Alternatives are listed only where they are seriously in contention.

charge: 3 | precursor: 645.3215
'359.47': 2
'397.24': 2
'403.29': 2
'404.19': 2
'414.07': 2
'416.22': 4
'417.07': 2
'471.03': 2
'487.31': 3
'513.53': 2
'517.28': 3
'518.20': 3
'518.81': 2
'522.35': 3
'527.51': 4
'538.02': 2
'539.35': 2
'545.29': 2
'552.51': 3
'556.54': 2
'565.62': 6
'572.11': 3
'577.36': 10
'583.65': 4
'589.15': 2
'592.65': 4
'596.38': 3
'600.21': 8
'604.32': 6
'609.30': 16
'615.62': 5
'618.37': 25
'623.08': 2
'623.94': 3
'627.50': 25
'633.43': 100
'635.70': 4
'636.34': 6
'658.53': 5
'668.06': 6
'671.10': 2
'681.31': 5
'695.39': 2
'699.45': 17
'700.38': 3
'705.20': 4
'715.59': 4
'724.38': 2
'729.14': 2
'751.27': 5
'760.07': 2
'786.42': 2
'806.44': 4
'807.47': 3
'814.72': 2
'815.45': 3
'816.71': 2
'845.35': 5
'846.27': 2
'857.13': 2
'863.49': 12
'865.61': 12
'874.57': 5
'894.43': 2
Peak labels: 604.32 is y5+; 806.44 is y7+; 863.49 is y8+; 618.37 is y12++; 724.38 is y14++; 874.57 is y17++; 416.22 is b4+; 487.31 is b5+; 600.21 is b6+; 699.45 is b7+; 609.30 is y12-H2O++; 865.61 is y17-H2O++; 700.38 is b7+ isotope
Leading candidate: GETQALVSATLGTTDDAQR
Posterior probability: 99%
Modifications: none | Molecular formula: C78H132N24O33 | Share of listed intensity explained: 30% | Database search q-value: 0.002 | Measured neutral mass: 1932.943 Da

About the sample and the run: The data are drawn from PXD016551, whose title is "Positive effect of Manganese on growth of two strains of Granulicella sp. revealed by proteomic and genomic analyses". Sample organism: Granulicella sp. The sample: strain: WH15; genome: CP042596; material: cells (cytosolic protein extract); time: day 4 of growth; medium: PSYL5 medium. Protease: trypsin. The mass spectrometer used was LTQ Orbitrap Velos, with CID as the fragmentation method. Expect fragment mass errors of up to 0.5 m/z.